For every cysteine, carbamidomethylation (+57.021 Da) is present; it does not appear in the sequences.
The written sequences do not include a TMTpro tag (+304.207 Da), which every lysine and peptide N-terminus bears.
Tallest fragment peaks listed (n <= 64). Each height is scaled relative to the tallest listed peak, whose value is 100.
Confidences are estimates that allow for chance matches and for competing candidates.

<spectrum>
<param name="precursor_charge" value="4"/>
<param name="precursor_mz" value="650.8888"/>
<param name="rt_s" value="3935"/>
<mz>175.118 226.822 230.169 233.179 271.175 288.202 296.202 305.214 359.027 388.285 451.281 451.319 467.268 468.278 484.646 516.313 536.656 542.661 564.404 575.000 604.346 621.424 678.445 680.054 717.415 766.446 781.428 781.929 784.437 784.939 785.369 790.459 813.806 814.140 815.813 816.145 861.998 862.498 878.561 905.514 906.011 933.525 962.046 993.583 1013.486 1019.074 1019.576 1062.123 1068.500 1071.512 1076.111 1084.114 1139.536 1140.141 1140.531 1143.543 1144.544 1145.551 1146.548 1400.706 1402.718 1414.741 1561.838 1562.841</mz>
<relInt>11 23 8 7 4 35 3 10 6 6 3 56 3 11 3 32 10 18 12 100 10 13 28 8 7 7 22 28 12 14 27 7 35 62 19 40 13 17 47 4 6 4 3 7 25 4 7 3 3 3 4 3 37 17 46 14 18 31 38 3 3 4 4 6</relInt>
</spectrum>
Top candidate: TRELEKLEN[Deamidated]SLGGIK
Match probability: 99%
Chemical formula: C96[13C]21H201N23[15N]6O35; Mass error: -4.1 ppm; Intensity explained: 33%; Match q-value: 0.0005; Measured neutral mass: 2599.526 Da; Order taken from the database: T1-E5, K6-E8
Fragment ions: 451.319 y1; 564.404 y2; 621.424 y3; 678.445 y4; 878.561 y6; 993.583 y7; 933.525 b5; 467.268 b5 2+; 536.656 b8 3+; 861.998 b9 2+; 575.000 b9 3+; 905.514 b10 2+; 962.046 b11 2+; 1019.074 b13 2+; 717.415 b14 3+; 790.459 KLEN[Deamidated] internal; 305.214 cleaved tag; 862.498 b9 2+ isotope; 906.011 b10 2+ isotope; 1019.576 b13 2+ isotope

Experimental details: Digestion: trypsin. The data come from Orbitrap Fusion Lumos.